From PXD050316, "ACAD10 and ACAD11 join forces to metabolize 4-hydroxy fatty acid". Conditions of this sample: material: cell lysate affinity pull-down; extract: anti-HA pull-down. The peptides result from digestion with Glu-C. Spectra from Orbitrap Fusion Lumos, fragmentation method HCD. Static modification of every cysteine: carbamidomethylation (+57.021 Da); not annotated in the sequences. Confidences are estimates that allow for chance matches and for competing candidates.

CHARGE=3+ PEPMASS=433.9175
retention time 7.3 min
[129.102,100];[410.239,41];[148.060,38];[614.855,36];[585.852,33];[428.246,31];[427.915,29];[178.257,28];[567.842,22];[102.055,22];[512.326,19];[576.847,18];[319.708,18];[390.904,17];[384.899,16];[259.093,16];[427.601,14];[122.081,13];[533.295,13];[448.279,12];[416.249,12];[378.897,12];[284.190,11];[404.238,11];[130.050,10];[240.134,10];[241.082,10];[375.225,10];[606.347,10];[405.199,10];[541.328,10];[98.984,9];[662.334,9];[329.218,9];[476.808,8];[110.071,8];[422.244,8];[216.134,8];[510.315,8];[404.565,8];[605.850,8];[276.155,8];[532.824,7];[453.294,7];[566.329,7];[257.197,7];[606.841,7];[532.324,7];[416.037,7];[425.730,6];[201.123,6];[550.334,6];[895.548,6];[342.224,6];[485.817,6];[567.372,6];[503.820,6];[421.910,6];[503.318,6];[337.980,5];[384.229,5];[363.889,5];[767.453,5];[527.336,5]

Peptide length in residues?
Its length is 11 residues.

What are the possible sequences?
APRKGKEKKEE
Confidence: secure, 99%

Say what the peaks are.
imm. E (102.055); y1-H2O (130.050); y1 (148.060); int(KK) (257.197); y2-H2O (259.093); b6++ (319.708); int(RKG) (342.224); b7-H2O++ (375.225); b7++ (384.229); y3 (405.199); y10+++ (410.239); p-H2O+++ (427.915); p-NH3+++ (428.246); b8++ (448.279); b4 (453.294); b9-H2O++ (503.318); b9-H2O++ iso1 (503.820); b5 (510.315); b9++ (512.326); y4 (533.295); y9++ (566.329); int(PRKGK) (567.372); b10-H2O++ (567.842); b10++ (576.847); y10-H2O++ (605.850); y10-NH3++ (606.347); y10++ (614.855); y5 (662.334); b7 (767.453); b8 (895.548)